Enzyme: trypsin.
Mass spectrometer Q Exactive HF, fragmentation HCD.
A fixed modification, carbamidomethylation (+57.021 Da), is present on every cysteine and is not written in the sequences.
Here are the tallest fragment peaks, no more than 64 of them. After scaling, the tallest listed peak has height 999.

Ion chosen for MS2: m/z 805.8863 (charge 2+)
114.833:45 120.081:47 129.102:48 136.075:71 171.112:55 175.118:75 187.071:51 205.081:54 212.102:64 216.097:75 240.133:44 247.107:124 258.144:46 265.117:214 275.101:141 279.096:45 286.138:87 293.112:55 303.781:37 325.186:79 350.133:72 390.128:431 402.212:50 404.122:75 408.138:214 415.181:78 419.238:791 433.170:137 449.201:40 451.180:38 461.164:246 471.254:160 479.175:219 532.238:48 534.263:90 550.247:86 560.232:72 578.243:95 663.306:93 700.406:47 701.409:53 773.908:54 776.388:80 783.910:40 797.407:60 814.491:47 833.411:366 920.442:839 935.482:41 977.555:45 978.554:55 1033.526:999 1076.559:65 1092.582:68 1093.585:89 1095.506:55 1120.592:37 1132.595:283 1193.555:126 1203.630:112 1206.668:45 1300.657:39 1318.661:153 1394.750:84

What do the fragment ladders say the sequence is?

Precursor m/z 805.8863 at 2+ works out to 1609.758 Da neutral mass.

y fragments, read from the C-terminus, starting with one water and one proton (19.018):
y1 175.118: +156.100 = R
y3 419.238: +244.120 = tentatively F + P, or L/I + M, order unknown
y4 534.263: +115.025 = D
y5 663.306: +129.043 = E
y6 776.388: +113.082 = L/I
y7 833.411: +57.023 = G
y8 920.442: +87.031 = S
y9 1033.526: +113.084 = L/I
y10 1132.595: +99.069 = V
y11 1203.630: +71.035 = A
y12 1318.661: +115.031 = D
Mass difference, last y ion to MH+: 292.10 = tentatively E + Y, order unknown

The b-ion series, read from the N-terminus, with a start of 1.007 (one proton):
b2 293.112: +292.105 = tentatively E + Y, order unknown
b3 408.138: +115.026 = D
b4 479.175: +71.037 = A
b5 578.243: +99.068 = V

Together the steps give [292.105]DAVLSGLED[244.120]R, with each open stretch written as its mass. Leu and Ile weigh the same, so both are written L.

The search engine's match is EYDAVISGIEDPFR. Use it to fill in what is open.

292.105 Da is EY, whose residues add up to 292.106.
244.120 Da is PF, whose residues add up to 244.121.
Its calculated mass is 1609.762 Da, and the precursor gives 1609.758.

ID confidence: 99%
Interpreted peaks: imm(F) = 120.081, imm(Y) = 136.075, internal AV = 171.112, y1 = 175.118, internal DA = 187.071, internal ISG-H2O = 240.133, internal ISG = 258.144, a2 = 265.117, b2-H2O = 275.101, internal YD = 279.096, internal DAV = 286.138, b2 = 293.112, internal YDA = 350.133, b3-H2O = 390.128, y3-NH3 = 402.212, b3 = 408.138, internal GIED = 415.181, y3 = 419.238, internal YDAV = 449.201, a4 = 451.180, b4-H2O = 461.164, b4 = 479.175, y4 = 534.263, a5 = 550.247, b5-H2O = 560.232, b5 = 578.243, y5 = 663.306, y6 = 776.388, y7 = 833.411, y8 = 920.442, y9 = 1033.526, y10 = 1132.595, y11 = 1203.630, y12-H2O = 1300.657, y12 = 1318.661